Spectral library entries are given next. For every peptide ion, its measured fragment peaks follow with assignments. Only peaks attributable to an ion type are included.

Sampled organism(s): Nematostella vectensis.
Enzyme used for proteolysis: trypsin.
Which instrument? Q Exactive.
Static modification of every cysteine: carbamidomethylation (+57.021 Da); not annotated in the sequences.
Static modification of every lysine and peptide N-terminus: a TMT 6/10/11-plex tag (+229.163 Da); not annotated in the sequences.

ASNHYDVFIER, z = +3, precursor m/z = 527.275
110.071 100 Imm-H
112.087 2 Imm-R-NH3
120.081 7 Imm-F
136.075 41 Imm-Y
158.092 3 y1-NH3
175.119 26 y1
187.107 2 DV-CO internal
215.102 4 DV internal
230.170 5 intact tag
233.164 3 FI-CO internal
243.133 2 IE internal
247.144 2 VF internal
251.102 1 YD-CO internal
261.159 2 FI internal
273.134 1 HY-CO internal
273.212 1 a1
279.097 3 YD internal
287.134 5 y2-NH3
301.129 1 HY internal
301.207 5 b1
304.160 3 y2
311.168 2 b4-H2O++
360.245 1 a2
362.170 5 DVF internal
378.165 3 YDV internal
388.238 8 b2
400.218 2 y3-NH3
417.245 4 y3
474.286 11 a3
484.270 3 b3-H2O
502.281 59 b3
525.233 1 YDVF internal
547.286 2 y4-NH3
564.312 13 y4
611.345 23 a4
622.312 13 b4-NH3
639.340 28 b4
663.381 21 y5
761.379 1 y6-NH3
774.408 2 a5
778.407 28 y6
802.403 2 b5
900.403 9 b6-NH3
917.430 25 b6
941.470 14 y7
988.505 2 a7
1016.497 3 b7
Probability correct: 99%

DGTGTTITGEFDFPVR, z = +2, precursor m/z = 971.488
112.087 5 Imm-R-NH3
120.081 14 Imm-F
158.092 5 y1-NH3
169.133 7 PV-CO internal
175.118 34 y1
197.128 8 PV internal
230.169 33 intact tag
288.117 2 TGE internal
317.201 3 a1
345.196 24 b1
354.212 17 y3-NH3
371.238 12 y3
402.217 7 b2
475.270 6 a3
500.296 2 y4-H2O
501.280 7 y4-NH3
503.265 7 b3
518.307 100 y4
560.285 8 b4
633.336 4 y5
643.321 2 b5-H2O
661.330 9 b5
744.370 6 b6-H2O
762.380 12 b6
780.399 8 y6
847.467 3 a7
857.453 3 b7-H2O
875.462 15 b7
966.466 6 y8
976.509 7 b8
1033.534 4 b9
1067.511 8 y9
1134.575 3 a10
1162.575 9 b10
1180.593 3 y10
1309.637 3 b11
1382.690 3 y12
1406.656 3 b12-H2O
1424.668 30 b12
1439.709 6 y13
1540.746 3 y14
1571.722 5 b13
1597.778 15 y15
Probability correct: 99%

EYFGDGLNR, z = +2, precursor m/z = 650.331
112.087 9 Imm-R-NH3
120.080 10 Imm-F
136.075 6 Imm-Y
143.118 4 GL-CO internal
157.108 1 y1-H2O
158.092 9 y1-NH3
171.112 3 GL internal
173.055 3 GD internal
175.118 45 y1
230.077 2 GDG internal
230.170 45 intact tag
272.135 19 y2-NH3
283.143 2 YF-CO internal
289.161 3 y2
311.138 1 YF internal
320.124 2 FGD internal
331.217 16 a1
359.212 31 b1
377.145 1 FGDG internal
402.246 1 y3
441.256 1 y4-H2O
442.240 6 y4-NH3
459.266 100 y4
494.280 7 a2
522.275 20 b2
556.283 1 y5-H2O
557.268 2 y5-NH3
574.293 1 y5
614.288 2 y6-NH3
631.314 6 y6
669.343 13 b3
726.364 9 b4
761.356 1 y7-NH3
778.382 8 y7
841.391 50 b5
870.421 1 a6
898.411 36 b6
923.432 1 y8-H2O
941.444 20 y8
983.501 7 a7
1011.495 9 b7
Probability correct: 99%